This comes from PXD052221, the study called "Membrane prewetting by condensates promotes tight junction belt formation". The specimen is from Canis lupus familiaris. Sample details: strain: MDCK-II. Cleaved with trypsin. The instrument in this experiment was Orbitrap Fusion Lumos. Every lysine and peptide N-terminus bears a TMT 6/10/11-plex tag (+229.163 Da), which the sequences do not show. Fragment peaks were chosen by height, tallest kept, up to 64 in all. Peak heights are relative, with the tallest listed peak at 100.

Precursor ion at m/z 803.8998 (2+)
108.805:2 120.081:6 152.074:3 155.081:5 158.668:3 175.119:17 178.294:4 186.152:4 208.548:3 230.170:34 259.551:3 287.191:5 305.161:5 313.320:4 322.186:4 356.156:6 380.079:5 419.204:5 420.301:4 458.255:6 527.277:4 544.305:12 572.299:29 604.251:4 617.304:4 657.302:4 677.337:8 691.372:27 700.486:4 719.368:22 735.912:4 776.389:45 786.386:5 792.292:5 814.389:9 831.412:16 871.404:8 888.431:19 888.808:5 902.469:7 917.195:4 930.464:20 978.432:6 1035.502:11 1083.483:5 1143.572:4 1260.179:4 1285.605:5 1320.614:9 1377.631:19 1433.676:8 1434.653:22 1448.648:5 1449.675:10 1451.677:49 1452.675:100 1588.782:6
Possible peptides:
#1 GGGGNFGPGPGSNFR (prob. 0.99)
Mods: only the fixed ones | Explained intensity: 51% | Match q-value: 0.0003 | Source protein: Heterogeneous nuclear ribonucleoproteins A2/B1 (HNRNPA2B1, A0A8C0QGK5) | Residues: 214-228 | Protein's organism: Canis lupus | Observed mass: 1605.785 Da
Peaks accounted for: 175.12 = y1 +R, 322.19 = y2 +F, 677.34 = y6, 831.41 = y8 +PG, 888.43 = y9 +G, 1035.50 = y10 +F, 1320.61 = y14, 287.19 = b1 +G, 458.26 = b4 +GGG, 572.30 = b5 +N, 719.37 = b6 +F, 776.39 = b7 +G, 930.46 = b9 +PG, 1285.61 = b13, 305.16 = y2-NH3, 419.20 = y3-NH3, 814.39 = y8-NH3, 871.40 = y9-NH3, 544.31 = a5, 691.37 = a6, 902.47 = a9, 356.16 = internal-PGSN, 120.08 = immonium F, 230.17 = cleaved tag